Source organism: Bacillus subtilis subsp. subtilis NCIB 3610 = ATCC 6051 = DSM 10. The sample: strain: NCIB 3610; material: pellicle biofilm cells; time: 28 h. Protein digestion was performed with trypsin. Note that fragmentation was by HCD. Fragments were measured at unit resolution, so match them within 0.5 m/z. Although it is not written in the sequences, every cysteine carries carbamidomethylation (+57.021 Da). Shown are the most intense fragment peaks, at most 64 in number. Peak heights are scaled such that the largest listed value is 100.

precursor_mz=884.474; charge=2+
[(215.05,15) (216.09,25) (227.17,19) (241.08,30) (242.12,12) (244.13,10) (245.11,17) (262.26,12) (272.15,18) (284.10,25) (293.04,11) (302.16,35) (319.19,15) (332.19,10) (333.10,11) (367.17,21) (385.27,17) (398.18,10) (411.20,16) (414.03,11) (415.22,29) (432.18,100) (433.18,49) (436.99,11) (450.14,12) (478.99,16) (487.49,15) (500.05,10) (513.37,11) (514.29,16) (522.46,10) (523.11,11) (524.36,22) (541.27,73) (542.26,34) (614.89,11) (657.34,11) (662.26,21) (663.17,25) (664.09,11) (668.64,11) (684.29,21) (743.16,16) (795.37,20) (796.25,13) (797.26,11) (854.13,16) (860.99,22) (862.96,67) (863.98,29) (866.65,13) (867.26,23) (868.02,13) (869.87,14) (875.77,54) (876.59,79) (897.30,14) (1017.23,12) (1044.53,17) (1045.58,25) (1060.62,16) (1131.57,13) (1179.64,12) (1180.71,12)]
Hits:
* LGITRPAYTAYELGSR (prob. 99%)
PTMs: none | Monoisotopic mass: 1766.9315 Da | Matched intensity: 31% | Source protein: Uncharacterized HTH-type transcriptional regulator YqaE (yqaE, P45902) | Protein's organism: Bacillus subtilis | Neutral mass: 1766.933 Da
Fragment assignments: 245.11: y2-17 | 284.10: b3 | 319.19: y3 | 367.17: b4-18 | 385.27: b4 | 432.18: y4 | 513.37: a5 | 541.27: b5 | 542.26: b5 M+1 | 795.37: y7 | 796.25: y7 M+1 | 875.77: p-18^2 | 1044.53: b10 | 1179.64: a11